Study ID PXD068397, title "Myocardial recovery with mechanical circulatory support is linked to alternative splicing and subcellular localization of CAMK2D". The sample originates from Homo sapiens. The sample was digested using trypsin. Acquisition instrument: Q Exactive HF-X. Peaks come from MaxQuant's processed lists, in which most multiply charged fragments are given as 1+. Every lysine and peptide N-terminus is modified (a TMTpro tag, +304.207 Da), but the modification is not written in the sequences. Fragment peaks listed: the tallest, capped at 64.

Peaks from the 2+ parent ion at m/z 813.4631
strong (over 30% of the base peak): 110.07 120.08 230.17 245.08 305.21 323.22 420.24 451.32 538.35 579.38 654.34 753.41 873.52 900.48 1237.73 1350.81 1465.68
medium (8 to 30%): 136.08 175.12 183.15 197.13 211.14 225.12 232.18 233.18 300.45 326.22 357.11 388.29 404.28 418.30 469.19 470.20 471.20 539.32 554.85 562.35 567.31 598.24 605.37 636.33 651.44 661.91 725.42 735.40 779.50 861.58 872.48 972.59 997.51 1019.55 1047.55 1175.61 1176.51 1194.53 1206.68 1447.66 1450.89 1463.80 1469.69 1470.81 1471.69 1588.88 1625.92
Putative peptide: DFSVFFQK
How sure: secure
Elemental formula: C66[13C]14H118N12[15N]4O19 | Share of listed intensity explained: 40% | Backbone bonds with an ion: 7 of 7 | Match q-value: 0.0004 | Observed mass: 1624.912 Da | Residues whose order the peaks leave open: none
Annotation: 451.32 -> y1; 305.21 -> whole tag; 654.34 -> b3; 420.24 -> b1; 753.41 -> b4; 900.48 -> b5; 120.08 -> imm F; 873.52 -> y4; 579.38 -> y2; 567.31 -> b2; 1625.92 -> precursor; 1047.55 -> b6; 562.35 -> y2-NH3; 725.42 -> a4; 1175.61 -> b7; 872.48 -> a5; 636.33 -> b3-H2O; 972.59 -> y5; 1019.55 -> a6; 735.40 -> b4-H2O; 1206.68 -> y7; 539.32 -> a2